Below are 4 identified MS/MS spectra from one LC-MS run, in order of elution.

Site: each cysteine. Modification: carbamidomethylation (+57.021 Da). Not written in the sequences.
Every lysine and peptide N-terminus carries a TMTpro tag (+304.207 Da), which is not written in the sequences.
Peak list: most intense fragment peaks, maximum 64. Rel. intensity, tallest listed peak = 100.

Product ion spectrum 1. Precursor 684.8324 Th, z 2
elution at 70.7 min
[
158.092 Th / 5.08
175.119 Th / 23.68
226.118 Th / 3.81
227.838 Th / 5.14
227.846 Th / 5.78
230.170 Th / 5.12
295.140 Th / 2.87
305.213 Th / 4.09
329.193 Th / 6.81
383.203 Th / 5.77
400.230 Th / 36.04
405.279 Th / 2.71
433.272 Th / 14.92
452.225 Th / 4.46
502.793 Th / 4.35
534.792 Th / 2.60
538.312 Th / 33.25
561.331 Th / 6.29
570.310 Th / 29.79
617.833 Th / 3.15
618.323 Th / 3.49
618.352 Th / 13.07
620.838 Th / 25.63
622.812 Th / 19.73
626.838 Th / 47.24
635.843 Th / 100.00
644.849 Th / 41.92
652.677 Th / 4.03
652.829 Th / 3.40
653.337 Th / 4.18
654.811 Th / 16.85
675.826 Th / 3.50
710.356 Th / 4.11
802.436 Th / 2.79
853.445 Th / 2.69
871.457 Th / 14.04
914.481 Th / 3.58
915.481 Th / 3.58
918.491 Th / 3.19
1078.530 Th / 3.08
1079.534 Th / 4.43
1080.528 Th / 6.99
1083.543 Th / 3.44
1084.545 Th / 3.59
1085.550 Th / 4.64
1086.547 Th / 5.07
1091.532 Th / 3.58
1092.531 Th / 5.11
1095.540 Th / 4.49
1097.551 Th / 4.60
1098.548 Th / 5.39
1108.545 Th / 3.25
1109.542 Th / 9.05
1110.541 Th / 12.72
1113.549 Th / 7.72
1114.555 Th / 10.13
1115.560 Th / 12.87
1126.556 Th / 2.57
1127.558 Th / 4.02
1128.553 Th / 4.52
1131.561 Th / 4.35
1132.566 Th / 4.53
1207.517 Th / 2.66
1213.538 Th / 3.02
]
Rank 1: QQGPSS[Phospho]PQR
Probability: 0.98
Chemical formula: C47[13C]7H91N16[15N]2O21P | Calculated mass: 1367.6519 Da | Order not fixed by the main ion series: P4-S5, P7-Q8
Explained peaks:
[
158.092 Th / 5.08 [y1-17]
175.119 Th / 23.68 [y1]
226.118 Th / 3.81 [?]
227.838 Th / 5.14 [?]
227.846 Th / 5.78 [?]
230.170 Th / 5.12 [?]
295.140 Th / 2.87 [?]
305.213 Th / 4.09 [intact tag]
329.193 Th / 6.81 [?]
383.203 Th / 5.77 [y3-17]
400.230 Th / 36.04 [y3]
405.279 Th / 2.71 [a1]
433.272 Th / 14.92 [b1]
452.225 Th / 4.46 [?]
502.793 Th / 4.35 [?]
534.792 Th / 2.60 [?]
538.312 Th / 33.25 [?]
561.331 Th / 6.29 [b2]
570.310 Th / 29.79 [?]
617.833 Th / 3.15 [?]
618.323 Th / 3.49 [?]
618.352 Th / 13.07 [b3]
620.838 Th / 25.63 [?]
622.812 Th / 19.73 [?]
626.838 Th / 47.24 [?]
635.843 Th / 100.00 [prec-98(2+)]
644.849 Th / 41.92 [?]
652.677 Th / 4.03 [?]
652.829 Th / 3.40 [?]
653.337 Th / 4.18 [y6-98]
654.811 Th / 16.85 [?]
675.826 Th / 3.50 [prec-18(2+)]
710.356 Th / 4.11 [y7-98]
802.436 Th / 2.79 [b5]
853.445 Th / 2.69 [?]
871.457 Th / 14.04 [b6-98]
914.481 Th / 3.58 [?]
915.481 Th / 3.58 [?]
918.491 Th / 3.19 [?]
1078.530 Th / 3.08 [?]
1079.534 Th / 4.43 [?]
1080.528 Th / 6.99 [?]
1083.543 Th / 3.44 [?]
1084.545 Th / 3.59 [?]
1085.550 Th / 4.64 [?]
1086.547 Th / 5.07 [?]
1091.532 Th / 3.58 [?]
1092.531 Th / 5.11 [?]
1095.540 Th / 4.49 [?]
1097.551 Th / 4.60 [?]
1098.548 Th / 5.39 [?]
1108.545 Th / 3.25 [?]
1109.542 Th / 9.05 [?]
1110.541 Th / 12.72 [?]
1113.549 Th / 7.72 [?]
1114.555 Th / 10.13 [?]
1115.560 Th / 12.87 [?]
1126.556 Th / 2.57 [?]
1127.558 Th / 4.02 [?]
1128.553 Th / 4.52 [?]
1131.561 Th / 4.35 [?]
1132.566 Th / 4.53 [?]
1207.517 Th / 2.66 [?]
1213.538 Th / 3.02 [?]
]

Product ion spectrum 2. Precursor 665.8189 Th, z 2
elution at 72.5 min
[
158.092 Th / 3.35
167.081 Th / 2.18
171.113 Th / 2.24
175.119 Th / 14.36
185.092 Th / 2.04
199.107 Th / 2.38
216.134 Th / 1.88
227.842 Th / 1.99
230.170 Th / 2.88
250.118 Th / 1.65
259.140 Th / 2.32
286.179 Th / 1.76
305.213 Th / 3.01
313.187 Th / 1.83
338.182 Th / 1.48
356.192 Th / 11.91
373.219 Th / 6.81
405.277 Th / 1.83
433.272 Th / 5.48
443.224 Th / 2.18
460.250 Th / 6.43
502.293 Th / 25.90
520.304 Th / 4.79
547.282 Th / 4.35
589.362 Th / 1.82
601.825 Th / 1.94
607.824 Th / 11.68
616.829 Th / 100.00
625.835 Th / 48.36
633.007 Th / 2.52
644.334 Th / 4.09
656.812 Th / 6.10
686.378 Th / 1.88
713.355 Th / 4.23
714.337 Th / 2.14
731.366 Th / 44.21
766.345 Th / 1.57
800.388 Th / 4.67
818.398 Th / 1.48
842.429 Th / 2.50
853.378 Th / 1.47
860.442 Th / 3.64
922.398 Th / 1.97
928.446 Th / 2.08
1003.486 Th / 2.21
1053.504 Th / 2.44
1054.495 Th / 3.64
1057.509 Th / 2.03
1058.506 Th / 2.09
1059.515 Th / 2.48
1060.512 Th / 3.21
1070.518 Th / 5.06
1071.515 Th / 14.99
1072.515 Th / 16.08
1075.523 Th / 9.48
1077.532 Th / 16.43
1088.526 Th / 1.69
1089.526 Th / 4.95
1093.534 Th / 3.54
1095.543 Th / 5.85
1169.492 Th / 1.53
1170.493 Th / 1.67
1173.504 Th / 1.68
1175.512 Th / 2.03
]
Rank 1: QS[Phospho]PSSSPTR
Probability: 0.99
Chemical formula: C45[13C]7H89N14[15N]2O22P | Calculated mass: 1329.6250 Da | Order not fixed by the main ion series: P3-S4, P7-T8
Explained peaks:
[
158.092 Th / 3.35 [y1-17]
167.081 Th / 2.18 [internal PS-18]
171.113 Th / 2.24 [internal PT-28]
175.119 Th / 14.36 [y1]
185.092 Th / 2.04 [internal PS]
199.107 Th / 2.38 [internal PT]
216.134 Th / 1.88 [?]
227.842 Th / 1.99 [?]
230.170 Th / 2.88 [?]
250.118 Th / 1.65 [?]
259.140 Th / 2.32 [y2-17]
286.179 Th / 1.76 [?]
305.213 Th / 3.01 [intact tag]
313.187 Th / 1.83 [?]
338.182 Th / 1.48 [?]
356.192 Th / 11.91 [y3-17]
373.219 Th / 6.81 [y3]
405.277 Th / 1.83 [a1]
433.272 Th / 5.48 [b1]
443.224 Th / 2.18 [y4-17]
460.250 Th / 6.43 [y4]
502.293 Th / 25.90 [b2-98]
520.304 Th / 4.79 [?]
547.282 Th / 4.35 [y5]
589.362 Th / 1.82 [?]
601.825 Th / 1.94 [?]
607.824 Th / 11.68 [?]
616.829 Th / 100.00 [prec-98(2+)]
625.835 Th / 48.36 [?]
633.007 Th / 2.52 [?]
644.334 Th / 4.09 [?]
656.812 Th / 6.10 [prec-18(2+)]
686.378 Th / 1.88 [b4-98]
713.355 Th / 4.23 [y7-18]
714.337 Th / 2.14 [y7-17]
731.366 Th / 44.21 [y7]
766.345 Th / 1.57 [b4-18]
800.388 Th / 4.67 [y8-98]
818.398 Th / 1.48 [?]
842.429 Th / 2.50 [?]
853.378 Th / 1.47 [b5-18]
860.442 Th / 3.64 [b6-98]
922.398 Th / 1.97 [?]
928.446 Th / 2.08 [?]
1003.486 Th / 2.21 [?]
1053.504 Th / 2.44 [?]
1054.495 Th / 3.64 [?]
1057.509 Th / 2.03 [?]
1058.506 Th / 2.09 [?]
1059.515 Th / 2.48 [?]
1060.512 Th / 3.21 [?]
1070.518 Th / 5.06 [?]
1071.515 Th / 14.99 [?]
1072.515 Th / 16.08 [?]
1075.523 Th / 9.48 [?]
1077.532 Th / 16.43 [?]
1088.526 Th / 1.69 [?]
1089.526 Th / 4.95 [?]
1093.534 Th / 3.54 [?]
1095.543 Th / 5.85 [?]
1169.492 Th / 1.53 [?]
1170.493 Th / 1.67 [?]
1173.504 Th / 1.68 [?]
1175.512 Th / 2.03 [?]
]

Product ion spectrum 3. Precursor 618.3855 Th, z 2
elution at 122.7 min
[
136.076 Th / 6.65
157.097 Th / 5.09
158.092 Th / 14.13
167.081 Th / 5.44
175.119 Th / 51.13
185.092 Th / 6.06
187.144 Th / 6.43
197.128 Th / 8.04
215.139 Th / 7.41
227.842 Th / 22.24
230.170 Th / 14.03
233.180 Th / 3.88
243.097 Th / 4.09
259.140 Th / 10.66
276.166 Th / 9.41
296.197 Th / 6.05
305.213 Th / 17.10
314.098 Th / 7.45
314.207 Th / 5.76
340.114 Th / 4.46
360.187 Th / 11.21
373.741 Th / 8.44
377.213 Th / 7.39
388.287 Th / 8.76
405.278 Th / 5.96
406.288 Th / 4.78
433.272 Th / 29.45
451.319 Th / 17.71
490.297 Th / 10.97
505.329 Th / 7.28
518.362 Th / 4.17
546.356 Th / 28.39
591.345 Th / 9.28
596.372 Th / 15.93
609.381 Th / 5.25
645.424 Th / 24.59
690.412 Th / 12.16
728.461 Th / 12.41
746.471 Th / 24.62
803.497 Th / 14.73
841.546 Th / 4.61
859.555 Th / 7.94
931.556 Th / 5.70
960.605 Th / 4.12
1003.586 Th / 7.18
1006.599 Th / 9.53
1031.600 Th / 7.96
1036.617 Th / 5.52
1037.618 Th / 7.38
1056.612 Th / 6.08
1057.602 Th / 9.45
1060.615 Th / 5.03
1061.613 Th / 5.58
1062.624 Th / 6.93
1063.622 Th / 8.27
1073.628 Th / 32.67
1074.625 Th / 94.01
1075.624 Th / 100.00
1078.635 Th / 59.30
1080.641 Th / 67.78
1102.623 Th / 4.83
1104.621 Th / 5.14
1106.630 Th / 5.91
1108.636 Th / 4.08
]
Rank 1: QLVTITTR
Probability: 0.99
Chemical formula: C48[13C]7H99N13[15N]2O16 | Calculated mass: 1234.7570 Da | Order not fixed by the main ion series: none
Explained peaks:
[
136.076 Th / 6.65 [?]
157.097 Th / 5.09 [?]
158.092 Th / 14.13 [y1-17]
167.081 Th / 5.44 [?]
175.119 Th / 51.13 [y1]
185.092 Th / 6.06 [?]
187.144 Th / 6.43 [?]
197.128 Th / 8.04 [?]
215.139 Th / 7.41 [?]
227.842 Th / 22.24 [?]
230.170 Th / 14.03 [?]
233.180 Th / 3.88 [?]
243.097 Th / 4.09 [?]
259.140 Th / 10.66 [y2-17]
276.166 Th / 9.41 [y2]
296.197 Th / 6.05 [internal LVT-18]
305.213 Th / 17.10 [intact tag]
314.098 Th / 7.45 [?]
314.207 Th / 5.76 [internal LVT]
340.114 Th / 4.46 [?]
360.187 Th / 11.21 [y3-17]
373.741 Th / 8.44 [?]
377.213 Th / 7.39 [y3]
388.287 Th / 8.76 [?]
405.278 Th / 5.96 [a1]
406.288 Th / 4.78 [?]
433.272 Th / 29.45 [b1]
451.319 Th / 17.71 [?]
490.297 Th / 10.97 [y4]
505.329 Th / 7.28 [?]
518.362 Th / 4.17 [a2]
546.356 Th / 28.39 [b2]
591.345 Th / 9.28 [y5]
596.372 Th / 15.93 [?]
609.381 Th / 5.25 [prec-18(2+)]
645.424 Th / 24.59 [b3]
690.412 Th / 12.16 [y6]
728.461 Th / 12.41 [b4-18]
746.471 Th / 24.62 [b4]
803.497 Th / 14.73 [y7]
841.546 Th / 4.61 [b5-18]
859.555 Th / 7.94 [b5]
931.556 Th / 5.70 [?]
960.605 Th / 4.12 [b6]
1003.586 Th / 7.18 [?]
1006.599 Th / 9.53 [?]
1031.600 Th / 7.96 [?]
1036.617 Th / 5.52 [?]
1037.618 Th / 7.38 [?]
1056.612 Th / 6.08 [?]
1057.602 Th / 9.45 [?]
1060.615 Th / 5.03 [?]
1061.613 Th / 5.58 [?]
1062.624 Th / 6.93 [?]
1063.622 Th / 8.27 [?]
1073.628 Th / 32.67 [?]
1074.625 Th / 94.01 [?]
1075.624 Th / 100.00 [?]
1078.635 Th / 59.30 [?]
1080.641 Th / 67.78 [?]
1102.623 Th / 4.83 [?]
1104.621 Th / 5.14 [?]
1106.630 Th / 5.91 [?]
1108.636 Th / 4.08 [?]
]

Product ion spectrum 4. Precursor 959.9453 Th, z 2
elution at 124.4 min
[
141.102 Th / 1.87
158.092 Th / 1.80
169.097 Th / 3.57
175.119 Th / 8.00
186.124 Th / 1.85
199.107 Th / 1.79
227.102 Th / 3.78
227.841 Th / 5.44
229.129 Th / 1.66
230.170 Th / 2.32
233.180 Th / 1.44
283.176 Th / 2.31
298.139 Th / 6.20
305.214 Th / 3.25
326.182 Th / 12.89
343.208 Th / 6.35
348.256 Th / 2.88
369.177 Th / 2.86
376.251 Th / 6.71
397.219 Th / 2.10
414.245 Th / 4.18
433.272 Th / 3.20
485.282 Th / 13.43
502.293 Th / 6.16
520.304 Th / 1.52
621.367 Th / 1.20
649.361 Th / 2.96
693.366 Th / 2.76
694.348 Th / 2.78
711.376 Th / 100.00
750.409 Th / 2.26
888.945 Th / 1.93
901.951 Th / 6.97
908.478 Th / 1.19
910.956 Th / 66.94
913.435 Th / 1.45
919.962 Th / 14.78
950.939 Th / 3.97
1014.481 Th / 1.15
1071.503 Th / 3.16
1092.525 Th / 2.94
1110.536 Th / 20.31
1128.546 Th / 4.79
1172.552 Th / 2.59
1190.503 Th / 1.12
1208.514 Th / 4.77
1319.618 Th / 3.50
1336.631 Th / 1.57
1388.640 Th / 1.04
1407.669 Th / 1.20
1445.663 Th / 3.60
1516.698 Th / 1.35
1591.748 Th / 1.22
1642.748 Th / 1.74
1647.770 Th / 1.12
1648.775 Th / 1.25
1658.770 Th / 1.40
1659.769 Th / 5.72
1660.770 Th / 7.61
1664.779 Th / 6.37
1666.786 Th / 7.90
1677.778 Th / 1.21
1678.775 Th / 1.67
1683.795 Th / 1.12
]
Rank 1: AGS[Phospho]FTGTSDPEAAPAR
Probability: 0.98
Chemical formula: C72[13C]7H125N20[15N]2O31P | Calculated mass: 1917.8794 Da | Order not fixed by the main ion series: S8-D9, P10-E11, P14-A15
Explained peaks:
[
141.102 Th / 1.87 [internal AP-28]
158.092 Th / 1.80 [y1-17]
169.097 Th / 3.57 [internal AP]
175.119 Th / 8.00 [y1]
186.124 Th / 1.85 [?]
199.107 Th / 1.79 [internal PE-28]
227.102 Th / 3.78 [internal PE]
227.841 Th / 5.44 [?]
229.129 Th / 1.66 [y2-17]
230.170 Th / 2.32 [?]
233.180 Th / 1.44 [?]
283.176 Th / 2.31 [?]
298.139 Th / 6.20 [internal PEA]
305.214 Th / 3.25 [intact tag]
326.182 Th / 12.89 [y3-17]
343.208 Th / 6.35 [y3]
348.256 Th / 2.88 [a1]
369.177 Th / 2.86 [internal PEAA]
376.251 Th / 6.71 [b1]
397.219 Th / 2.10 [y4-17]
414.245 Th / 4.18 [y4]
433.272 Th / 3.20 [b2]
485.282 Th / 13.43 [y5]
502.293 Th / 6.16 [b3-98]
520.304 Th / 1.52 [?]
621.367 Th / 1.20 [?]
649.361 Th / 2.96 [b4-98]
693.366 Th / 2.76 [y7-18]
694.348 Th / 2.78 [y7-17]
711.376 Th / 100.00 [y7]
750.409 Th / 2.26 [b5-98]
888.945 Th / 1.93 [?]
901.951 Th / 6.97 [?]
908.478 Th / 1.19 [b7-98]
910.956 Th / 66.94 [prec-98(2+)]
913.435 Th / 1.45 [y9]
919.962 Th / 14.78 [?]
950.939 Th / 3.97 [prec-18(2+)]
1014.481 Th / 1.15 [y10]
1071.503 Th / 3.16 [y11]
1092.525 Th / 2.94 [?]
1110.536 Th / 20.31 [b9-98]
1128.546 Th / 4.79 [?]
1172.552 Th / 2.59 [y12]
1190.503 Th / 1.12 [b9-18]
1208.514 Th / 4.77 [b9]
1319.618 Th / 3.50 [y13]
1336.631 Th / 1.57 [b11-98]
1388.640 Th / 1.04 [y14-98]
1407.669 Th / 1.20 [b12-98]
1445.663 Th / 3.60 [y15-98]
1516.698 Th / 1.35 [?]
1591.748 Th / 1.22 [?]
1642.748 Th / 1.74 [?]
1647.770 Th / 1.12 [?]
1648.775 Th / 1.25 [?]
1658.770 Th / 1.40 [?]
1659.769 Th / 5.72 [?]
1660.770 Th / 7.61 [?]
1664.779 Th / 6.37 [?]
1666.786 Th / 7.90 [?]
1677.778 Th / 1.21 [?]
1678.775 Th / 1.67 [?]
1683.795 Th / 1.12 [?]
]

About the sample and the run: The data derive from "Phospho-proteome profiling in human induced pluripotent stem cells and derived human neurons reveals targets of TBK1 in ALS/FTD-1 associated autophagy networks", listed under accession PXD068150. Organism: Homo sapiens. Conditions of this sample: method: TMTpro 18-plex, Orbitrap HCD MS2. Peptides were generated by digestion with trypsin. Fragmentation | HCD.